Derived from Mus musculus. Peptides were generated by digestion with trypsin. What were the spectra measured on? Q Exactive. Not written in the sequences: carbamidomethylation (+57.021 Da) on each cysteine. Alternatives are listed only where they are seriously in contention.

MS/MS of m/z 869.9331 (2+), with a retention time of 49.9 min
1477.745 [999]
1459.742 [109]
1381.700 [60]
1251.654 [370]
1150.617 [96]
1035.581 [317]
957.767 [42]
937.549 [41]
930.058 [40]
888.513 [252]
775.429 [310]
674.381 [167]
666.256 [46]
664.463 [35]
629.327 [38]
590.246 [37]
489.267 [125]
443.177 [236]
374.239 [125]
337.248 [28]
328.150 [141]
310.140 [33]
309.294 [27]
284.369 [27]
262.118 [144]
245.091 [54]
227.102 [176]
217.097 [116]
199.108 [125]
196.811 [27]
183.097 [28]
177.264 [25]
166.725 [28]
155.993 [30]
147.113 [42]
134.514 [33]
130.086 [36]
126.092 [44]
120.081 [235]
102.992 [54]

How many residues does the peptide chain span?
Residue count: 15.

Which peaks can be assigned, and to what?
147.113: y1+ +K
374.239: y3+ +GK(ac)
489.267: y4+ +D
674.381: y6+ +GK
775.429: y7+ +T
888.513: y8+ +L
1035.581: y9+ +F
1150.617: y10+ +D
1251.654: y11+ +T
1477.745: y13+ +PE
262.118: b2+ +FN
130.086: y1-NH3+
1459.742: y13-H2O+
245.091: b2-NH3+
199.108: internal PE-CO
227.102: internal PE
310.140: internal PET-H2O
328.150: internal PET
443.177: internal PETD
590.246: internal PETDF
120.081: F immonium
126.092: K(ac)-NH3 immonium

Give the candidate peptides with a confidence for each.
FNPETDFLTGKDGK(ac)K (99%)

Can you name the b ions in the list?
b2.

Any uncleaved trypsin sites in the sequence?
n = 1; after K11.

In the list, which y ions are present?
y1, y3, y4, y6, y7, y8, y9, y10, y11 and y13.